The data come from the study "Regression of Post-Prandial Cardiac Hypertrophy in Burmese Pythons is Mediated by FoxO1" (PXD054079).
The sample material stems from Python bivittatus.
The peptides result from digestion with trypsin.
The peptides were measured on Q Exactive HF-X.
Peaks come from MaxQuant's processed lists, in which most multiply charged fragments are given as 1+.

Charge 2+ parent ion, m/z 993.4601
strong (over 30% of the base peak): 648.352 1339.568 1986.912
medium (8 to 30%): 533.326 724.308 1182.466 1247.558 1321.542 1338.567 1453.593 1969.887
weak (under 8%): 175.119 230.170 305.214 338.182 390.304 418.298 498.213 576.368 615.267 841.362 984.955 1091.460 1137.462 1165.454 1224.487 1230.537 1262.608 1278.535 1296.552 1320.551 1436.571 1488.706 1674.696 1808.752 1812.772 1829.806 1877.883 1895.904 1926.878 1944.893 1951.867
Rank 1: (tmtpro)-LDDPNC(cam)SRPEC(cam)YR, probability 99%
PTMs: a TMTpro tag on the N-terminus, carbamidomethylation on C6 and carbamidomethylation on C11 | Elemental formula: C75[13C]7H129N23[15N]2O28S2 | Calculated monoisotopic mass: 1984.9056 Da | Intensity explained: 34% | Protein's organism: Python bivittatus | Neutral mass: 1984.906 Da | Order not fixed by the main ion series: P4-R8, P9-E10
Assignments: y_1 +R 175.119; y_2 +Y 338.182; y_3 +C(cam) 498.213; y_5 +PE 724.308; y_10 1338.567; y_11 +D 1453.593; b_1 +(tmtpro)-L 418.298; b_2 +D 533.326; b_3 +D 648.352; b_8 1262.608; b_10 +PE 1488.706; y_9-NH3 1224.487; y_10-H2O 1320.551; y_10-NH3 1321.542; y_11-NH3 1436.571; a_1 390.304; prec-NH3++ 984.955; internal-PNC(cam)SR 615.267; whole tag 305.214